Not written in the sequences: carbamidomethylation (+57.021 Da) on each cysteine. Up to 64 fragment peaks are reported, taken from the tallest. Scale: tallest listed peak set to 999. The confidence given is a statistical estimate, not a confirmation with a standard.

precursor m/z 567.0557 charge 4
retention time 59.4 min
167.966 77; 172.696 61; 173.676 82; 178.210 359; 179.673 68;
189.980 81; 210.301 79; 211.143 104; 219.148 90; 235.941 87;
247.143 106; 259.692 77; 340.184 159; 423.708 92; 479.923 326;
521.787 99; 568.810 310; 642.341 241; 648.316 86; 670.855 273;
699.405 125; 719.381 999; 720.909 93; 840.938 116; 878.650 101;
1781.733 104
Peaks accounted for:
m/z 568.810: y10++
m/z 642.341: y11++ +F
m/z 670.855: y12++ +G
m/z 719.381: y13++ +P
m/z 479.923: y13+++
m/z 247.143: b2 +FV
m/z 699.405: b6
m/z 219.148: a2
m/z 211.143: PL internal
m/z 340.184: IEP internal
Candidates:
1. FVIEPLEPGFGYTLGNSLRR 0.90
Chemical formula: C105H161N27O29 | Monoisotopic mass: 2264.1954 Da | Backbone bonds with an ion: 6 of 19 | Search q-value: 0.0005 | Organism: Mycolicibacterium smegmatis | Neutral mass: 2264.194 Da | Residues whose order the peaks leave open: F1-V2, I3-L6, G11-R20

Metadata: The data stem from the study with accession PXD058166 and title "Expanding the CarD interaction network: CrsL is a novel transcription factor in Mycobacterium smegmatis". Species: Mycolicibacterium smegmatis. Experimental condition: material: cells; genotype: CarD-FLAG; treatment: anhydrotetracycline induction; dose: 1 ng/mL anhydrotetracycline; time: stationary phase (24 h); medium: Middlebrook 7H9 with 0.2% glycerol and 0.05% Tween 80; extract: anti-FLAG immunoprecipitation eluate. Protease: trypsin. Data were collected with HCD fragmentation on Orbitrap Fusion Lumos.